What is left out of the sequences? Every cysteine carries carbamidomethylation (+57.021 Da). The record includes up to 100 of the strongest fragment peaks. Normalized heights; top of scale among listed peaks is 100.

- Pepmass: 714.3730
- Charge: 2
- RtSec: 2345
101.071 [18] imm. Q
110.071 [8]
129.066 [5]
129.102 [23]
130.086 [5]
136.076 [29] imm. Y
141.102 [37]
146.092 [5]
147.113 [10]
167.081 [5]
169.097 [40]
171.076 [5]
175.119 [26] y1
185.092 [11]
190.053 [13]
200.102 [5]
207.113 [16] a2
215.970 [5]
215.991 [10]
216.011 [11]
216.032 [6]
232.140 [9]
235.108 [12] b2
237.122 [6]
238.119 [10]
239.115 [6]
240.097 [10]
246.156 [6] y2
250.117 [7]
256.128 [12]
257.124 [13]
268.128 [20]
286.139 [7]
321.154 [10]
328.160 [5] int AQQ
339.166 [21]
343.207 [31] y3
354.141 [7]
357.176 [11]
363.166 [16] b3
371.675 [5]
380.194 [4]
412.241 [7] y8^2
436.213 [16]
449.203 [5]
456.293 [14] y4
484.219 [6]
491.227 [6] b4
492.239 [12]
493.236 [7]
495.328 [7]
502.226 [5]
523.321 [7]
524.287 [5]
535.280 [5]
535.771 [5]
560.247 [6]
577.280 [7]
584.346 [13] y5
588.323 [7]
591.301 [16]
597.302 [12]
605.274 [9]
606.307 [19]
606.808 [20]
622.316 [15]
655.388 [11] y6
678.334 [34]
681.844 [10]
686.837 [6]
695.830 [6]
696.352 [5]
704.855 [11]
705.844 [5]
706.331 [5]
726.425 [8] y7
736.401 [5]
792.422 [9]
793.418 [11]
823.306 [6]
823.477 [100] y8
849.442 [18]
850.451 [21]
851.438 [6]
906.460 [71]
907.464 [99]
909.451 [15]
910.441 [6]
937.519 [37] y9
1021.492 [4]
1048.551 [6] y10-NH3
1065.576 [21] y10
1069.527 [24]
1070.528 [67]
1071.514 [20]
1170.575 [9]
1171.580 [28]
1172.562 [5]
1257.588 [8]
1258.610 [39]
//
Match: YAQQNPAAQLPAR
Certainty: secure, 99%
Formula: C62H98N20O19 | Theoretical neutral mass: 1426.7317 Da | Bonds covered: 11 of 12 | Protein: Unconventional myosin-VI (Myo6, E9PVU0) | Taxon: Mus musculus | Measured neutral mass: 1426.731 Da | Termini: one end was not made by the enzyme | Stretches of unproven order: Y1-A2

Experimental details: The sample derives from Mus musculus. Recorded for this sample: strain: C57BL/6; material: jejunum enterocytes. The digest was prepared with trypsin. Fragmented by HCD.